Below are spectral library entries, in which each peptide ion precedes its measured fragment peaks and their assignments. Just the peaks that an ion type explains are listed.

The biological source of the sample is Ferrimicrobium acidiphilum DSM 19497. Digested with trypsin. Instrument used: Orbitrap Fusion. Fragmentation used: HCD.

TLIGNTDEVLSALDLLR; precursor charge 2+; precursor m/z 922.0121
add_peak(187.145, 21) <a2>
add_peak(215.139, 32) <b2>
add_peak(700.435, 23) <y6>
add_peak(787.465, 59) <y7>
add_peak(806.439, 47) <y15-NH3++>
add_peak(900.560, 63) <y8>
add_peak(912.995, 22) <precursor-H2O++>
add_peak(913.501, 31) <precursor-NH3++>
add_peak(999.627, 29) <y9>
add_peak(1243.699, 33) <y11>
add_peak(1344.743, 31) <y12>
add_peak(1458.787, 35) <y13>
add_peak(1515.799, 100) <y14>
Confidence: near certain